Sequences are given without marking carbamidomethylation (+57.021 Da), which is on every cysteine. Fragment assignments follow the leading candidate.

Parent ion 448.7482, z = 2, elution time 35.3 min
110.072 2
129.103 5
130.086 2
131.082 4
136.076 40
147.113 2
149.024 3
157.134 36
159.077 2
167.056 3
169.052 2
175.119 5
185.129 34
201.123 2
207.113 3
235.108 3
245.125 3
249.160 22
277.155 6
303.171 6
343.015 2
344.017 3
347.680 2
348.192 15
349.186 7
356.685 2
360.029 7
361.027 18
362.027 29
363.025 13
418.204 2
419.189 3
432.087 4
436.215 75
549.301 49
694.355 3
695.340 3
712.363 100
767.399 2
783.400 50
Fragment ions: 175.12 y1 +R | 349.19 y3 +SS | 436.22 y4 +S | 549.30 y5 +I | 712.36 y6 +Y | 356.69 y6++ | 783.40 y7 +A | 185.13 b2 +IA | 348.19 b3 +Y | 245.13 y2-NH3 | 418.20 y4-H2O | 419.19 y4-NH3 | 694.36 y6-H2O | 695.34 y6-NH3 | 347.68 y6-H2O++ | 157.13 a2 | 201.12 IS internal | 207.11 AY-CO internal | 235.11 AY internal | 249.16 YI-CO internal | 277.16 YI internal | 136.08 Y immonium
Call: IAYISSSR, 0.99
Formula: C39H65N11O13
Precursor error: +6.1 ppm
Intensity explained: 81%
Bond coverage: 6 of 7
Taxon: Homo sapiens
Order not shown by the fragments: none

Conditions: Species: Homo sapiens. Fragmentation | HCD.